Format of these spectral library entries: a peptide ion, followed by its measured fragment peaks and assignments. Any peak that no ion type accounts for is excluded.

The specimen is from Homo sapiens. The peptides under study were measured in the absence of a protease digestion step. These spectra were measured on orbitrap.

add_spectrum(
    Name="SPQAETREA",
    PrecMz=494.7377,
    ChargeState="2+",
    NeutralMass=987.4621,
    data=[(901.434, 6891, "y8+"), (804.381, 5261, "y7+"), (787.359, 2482, "y7-NH3+"), (786.375, 3463, "y7-H2O+"), (676.322, 10000, "y6+"), (605.289, 4574, "y5+"), (442.708, 1966, "y8-NH3++"), (185.092, 3571, "b2+"), (157.097, 4058, "a2+"), (101.071, 5765, "imm. Q"), (84.045, 2086, "imm. E-H2O"), (74.060, 2526, "imm. T"), (70.064, 9898, "imm. P")]
)
How sure: confident, 99%

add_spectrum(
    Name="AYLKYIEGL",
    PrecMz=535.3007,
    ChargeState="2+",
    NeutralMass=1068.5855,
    data=[(835.488, 1157, "y7+"), (752.435, 311, "b6+"), (722.408, 884, "y6+"), (639.350, 396, "b5+"), (405.251, 607, "int YLK"), (300.156, 266, "y3-H2O+"), (235.107, 1357, "b2+"), (207.113, 4263, "a2+"), (189.123, 1858, "y2+"), (136.076, 5874, "imm. Y"), (132.102, 2303, "y1+"), (102.055, 450, "imm. E"), (86.097, 10000, "imm. L/I"), (84.081, 2224, "imm. K-NH3"), (84.045, 365, "imm. E-H2O")]
)
How sure: confident, 99%

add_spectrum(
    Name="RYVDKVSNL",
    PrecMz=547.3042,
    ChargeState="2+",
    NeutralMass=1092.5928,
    data=[(848.464, 4197, "b7+"), (830.449, 1775, "b7-H2O+"), (761.428, 5621, "b6+"), (743.417, 4071, "b6-H2O+"), (733.432, 2737, "a6+"), (662.360, 4821, "b5+"), (534.265, 6486, "b4+"), (473.247, 1113, "b8-NH3++"), (419.240, 1117, "b3+"), (415.732, 1582, "b7-H2O++"), (333.177, 807, "y3+"), (329.182, 713, "y6-H2O++"), (316.152, 815, "y3-NH3+"), (246.145, 1007, "y2+"), (229.119, 1294, "y2-NH3+"), (136.076, 3450, "imm. Y"), (132.102, 700, "y1+"), (86.097, 10000, "imm. L/I"), (84.081, 2857, "imm. K-NH3")]
)
How sure: confident, 99%

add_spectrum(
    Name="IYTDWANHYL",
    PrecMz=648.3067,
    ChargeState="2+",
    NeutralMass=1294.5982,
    data=[(1182.519, 431, "y9+"), (1147.473, 4092, "b9-NH3+"), (1019.456, 3379, "y8+"), (918.407, 635, "y7+"), (803.387, 1616, "y6+"), (639.792, 263, "parent-NH3++"), (617.300, 836, "y5+"), (600.284, 182, "y5-NH3+"), (546.266, 735, "y4+"), (509.222, 222, "int WANH"), (492.215, 186, "b8-H2O++"), (486.206, 394, "int ANHY"), (432.225, 1787, "y3+"), (415.174, 232, "int NHY"), (378.203, 220, "b3+"), (323.146, 575, "int ANH"), (301.131, 333, "int HY"), (295.167, 201, "y2+"), (277.155, 1691, "b2+"), (265.118, 371, "int YT"), (249.159, 6587, "a2+"), (237.124, 132, "int YT-CO"), (217.082, 160, "int TD"), (159.092, 668, "imm. W"), (136.076, 10000, "imm. Y"), (110.071, 1377, "imm. H")]
)
How sure: confident, 99%

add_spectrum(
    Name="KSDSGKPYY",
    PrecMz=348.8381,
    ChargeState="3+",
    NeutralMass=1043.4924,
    data=[(603.309, 1246, "b6+"), (585.295, 254, "b6-H2O+"), (475.217, 202, "b5+"), (457.202, 140, "b5-H2O+"), (442.195, 426, "y3+"), (432.211, 214, "b8++"), (331.161, 740, "b3+"), (199.107, 188, "b2-NH3+"), (182.081, 2445, "y1+"), (136.076, 10000, "imm. Y"), (101.108, 135, "a1+"), (88.040, 169, "imm. D"), (84.082, 5610, "imm. K-NH3")]
)
How sure: fairly confident, 95%